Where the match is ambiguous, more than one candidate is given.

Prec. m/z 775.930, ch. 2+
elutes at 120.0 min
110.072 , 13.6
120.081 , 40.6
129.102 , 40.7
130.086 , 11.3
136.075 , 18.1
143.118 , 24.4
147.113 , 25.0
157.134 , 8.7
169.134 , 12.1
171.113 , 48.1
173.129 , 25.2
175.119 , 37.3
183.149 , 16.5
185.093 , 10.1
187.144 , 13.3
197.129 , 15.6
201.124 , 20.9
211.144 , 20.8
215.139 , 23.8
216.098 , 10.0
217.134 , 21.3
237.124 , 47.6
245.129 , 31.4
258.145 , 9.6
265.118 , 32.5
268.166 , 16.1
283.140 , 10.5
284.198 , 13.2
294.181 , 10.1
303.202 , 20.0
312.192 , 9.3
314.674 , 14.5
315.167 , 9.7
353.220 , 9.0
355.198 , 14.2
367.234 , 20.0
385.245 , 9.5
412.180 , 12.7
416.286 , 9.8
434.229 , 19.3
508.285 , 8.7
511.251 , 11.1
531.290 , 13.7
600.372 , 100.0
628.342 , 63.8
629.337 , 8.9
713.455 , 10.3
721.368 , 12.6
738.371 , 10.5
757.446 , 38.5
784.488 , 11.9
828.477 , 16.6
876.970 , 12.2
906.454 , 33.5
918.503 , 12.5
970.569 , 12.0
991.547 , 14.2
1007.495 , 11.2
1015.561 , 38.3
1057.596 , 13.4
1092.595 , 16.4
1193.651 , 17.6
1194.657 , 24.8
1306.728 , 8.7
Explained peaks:
y1+ +K 147.113
y4+ +SAE 434.229
y7+ +PLI 757.446
y8+ +A 828.477
y9+ +Y 991.547
y10+ +T 1092.595
y11+ +T 1193.651
y12+ +L 1306.728
b2+ +FP 245.129
y1-H2O+ 129.102
y1-NH3+ 130.086
y2-H2O+ 258.145
a2+ 217.134
internal PLT-H2O 294.181
internal PLT 312.192
internal LISA 385.245
immonium F 120.081
immonium Y 136.075
y11+ 13C 1194.657
Assignment: FPLTTYAPLISAEK
Reliability: 99%
Runners-up: none
Molecular formula: C74H115N15O21; Bond coverage: 8 of 13; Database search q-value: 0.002; Observed mass: 1549.845 Da; Specificity: one end was not made by the enzyme; Residues the ladder does not order: F1-P2, P8-I10, S11-E13

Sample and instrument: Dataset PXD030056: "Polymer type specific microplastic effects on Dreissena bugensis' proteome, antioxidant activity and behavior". The sample under study is from Dreissena rostriformis bugensis. Digestive gland lysed in urea/thiourea/CHAPS buffer, sonicated, reduced, alkylated and trypsin-digested in solution; nano-LC on PepMap C18 (50 cm) with 170 min gradient; Q Exactive HF-X data-dependent acquisition, top 15. Conditions of this sample: material: digestive gland. The proteins were cleaved with trypsin. The experiment used Q Exactive HF-X as its mass spectrometer.